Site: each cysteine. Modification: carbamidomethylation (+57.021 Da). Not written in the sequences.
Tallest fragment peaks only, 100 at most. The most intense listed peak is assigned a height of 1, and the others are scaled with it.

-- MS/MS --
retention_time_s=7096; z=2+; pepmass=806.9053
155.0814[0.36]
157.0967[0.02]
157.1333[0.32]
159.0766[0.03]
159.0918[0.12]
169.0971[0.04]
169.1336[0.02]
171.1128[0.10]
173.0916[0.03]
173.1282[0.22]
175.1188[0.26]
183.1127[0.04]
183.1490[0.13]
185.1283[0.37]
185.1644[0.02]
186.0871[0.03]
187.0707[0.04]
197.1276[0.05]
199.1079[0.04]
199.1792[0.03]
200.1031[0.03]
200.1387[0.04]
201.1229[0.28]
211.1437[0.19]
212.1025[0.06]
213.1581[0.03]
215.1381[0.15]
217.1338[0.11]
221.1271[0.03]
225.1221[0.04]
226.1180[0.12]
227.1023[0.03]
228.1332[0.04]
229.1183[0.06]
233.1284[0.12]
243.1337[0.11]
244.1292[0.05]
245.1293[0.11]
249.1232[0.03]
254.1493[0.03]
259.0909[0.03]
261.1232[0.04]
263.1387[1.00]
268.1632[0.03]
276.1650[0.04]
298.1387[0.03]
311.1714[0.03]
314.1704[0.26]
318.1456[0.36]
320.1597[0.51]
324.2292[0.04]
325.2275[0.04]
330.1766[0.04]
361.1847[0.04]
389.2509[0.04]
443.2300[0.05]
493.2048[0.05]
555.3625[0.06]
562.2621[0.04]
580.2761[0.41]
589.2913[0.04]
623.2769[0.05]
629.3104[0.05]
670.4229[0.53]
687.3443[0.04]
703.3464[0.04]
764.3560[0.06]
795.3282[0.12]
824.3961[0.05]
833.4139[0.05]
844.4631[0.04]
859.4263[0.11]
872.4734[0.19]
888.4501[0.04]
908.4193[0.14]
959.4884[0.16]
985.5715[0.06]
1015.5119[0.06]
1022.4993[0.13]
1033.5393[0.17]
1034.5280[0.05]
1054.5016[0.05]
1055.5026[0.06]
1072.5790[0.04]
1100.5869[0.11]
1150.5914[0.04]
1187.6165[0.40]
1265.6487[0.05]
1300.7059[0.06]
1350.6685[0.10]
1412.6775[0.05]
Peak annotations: 263.1387 -> y2+; 320.1597 -> y3+; 580.2761 -> y5+; 824.3961 -> y7+; 1022.4993 -> y9+; 1150.5914 -> y10+; 1412.6775 -> y12+; 201.1229 -> b2+; 1033.5393 -> b9+; 1350.6685 -> b12+; 245.1293 -> y2-H2O+; 183.1127 -> b2-H2O+; 330.1766 -> b3-H2O+; 173.1282 -> a2+; 318.1456 -> int PYG; 443.2300 -> int PTPF; 562.2621 -> int PFPYG; 703.3464 -> int PTPFPY
Top hit: VTFDKPTPFPYGPF
Match probability: 0.99
Formula: C81H109N15O20 | Precursor mass error: -0.8 ppm | Intensity explained: 36% | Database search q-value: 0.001

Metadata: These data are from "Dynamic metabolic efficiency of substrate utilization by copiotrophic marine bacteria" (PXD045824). The study's record names Alteromonas macleodii and Ruegeria pomeroyi DSS-3. enzyme=trypsin. Which instrument? Orbitrap Fusion.